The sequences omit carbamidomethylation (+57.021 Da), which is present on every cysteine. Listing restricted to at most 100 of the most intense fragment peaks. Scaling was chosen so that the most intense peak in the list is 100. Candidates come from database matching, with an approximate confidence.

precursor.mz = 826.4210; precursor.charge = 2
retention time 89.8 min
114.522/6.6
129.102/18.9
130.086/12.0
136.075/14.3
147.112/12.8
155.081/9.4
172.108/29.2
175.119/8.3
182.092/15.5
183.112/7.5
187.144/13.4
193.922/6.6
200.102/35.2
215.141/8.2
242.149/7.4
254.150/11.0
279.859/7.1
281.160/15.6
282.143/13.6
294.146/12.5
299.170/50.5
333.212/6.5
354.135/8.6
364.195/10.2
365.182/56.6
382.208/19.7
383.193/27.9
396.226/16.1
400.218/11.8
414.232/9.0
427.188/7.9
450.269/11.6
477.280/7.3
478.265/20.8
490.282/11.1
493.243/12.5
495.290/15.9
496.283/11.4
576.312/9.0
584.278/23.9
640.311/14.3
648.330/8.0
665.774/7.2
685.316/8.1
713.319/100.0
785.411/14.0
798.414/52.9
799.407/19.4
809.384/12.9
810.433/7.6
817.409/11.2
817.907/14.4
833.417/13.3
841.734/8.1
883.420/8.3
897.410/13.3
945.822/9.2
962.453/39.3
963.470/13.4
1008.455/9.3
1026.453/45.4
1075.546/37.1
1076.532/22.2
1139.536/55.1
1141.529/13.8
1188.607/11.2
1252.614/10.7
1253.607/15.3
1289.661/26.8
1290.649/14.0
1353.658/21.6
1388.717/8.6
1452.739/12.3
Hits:
1. QAVTIIEEQFQAM(ox)K, very high
Elemental formula: C72H118N18O24S | Mass error: -0.8 ppm | Bond coverage: 11 of 13 | Protein match: Metalloprotease (BATR1942_06230, A0ABM5LWT2) | Position in protein: 330-343 | Observed mass: 1650.827 Da | Order not shown by the fragments: Q1-A2, E8-Q9
Peak annotations:
| m/z | ion |
|---|---|
| 365.182 | y3 |
| 1139.536 | y9 |
| 299.170 | b3 |
| 1026.453 | y8 |
| 962.453 | y8-CH4SO |
| 200.102 | b2 |
| 172.108 | a2 |
| 383.193 | b4-NH3 |
| 1289.661 | y11-CH4SO |
| 1353.658 | y11 |
| 382.208 | b4-H2O |
| 129.102 | y1-H2O |
| 495.290 | b5-H2O |
| 281.160 | b3-H2O |
| 182.092 | b2-H2O |
| 1253.607 | y10 13C |
| 817.907 | parent-NH3++ |
| 640.311 | y5 |
| 282.143 | b3-NH3 |
| 897.410 | y7 |
| 833.417 | y7-CH4SO |
| 147.112 | y1 |
| 493.243 | y4 |
| 294.146 | y2 |
| 1452.739 | y12 |
| 130.086 | y1-NH3 |
| 400.218 | b4 |
| 817.409 | parent-H2O++ |
| 1252.614 | y10 |
| 576.312 | y5-CH4SO |

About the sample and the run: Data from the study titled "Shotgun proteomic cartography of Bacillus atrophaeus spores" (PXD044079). The sample originates from Bacillus atrophaeus ATCC 9372. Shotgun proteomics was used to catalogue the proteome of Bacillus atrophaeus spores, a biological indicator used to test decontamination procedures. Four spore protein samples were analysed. Sample conditions: strain: ATCC 9372; material: spores; extract: SDS-PAGE single band, trypsin digest. Enzymatic digestion was performed using trypsin. Instrument: Q Exactive HF.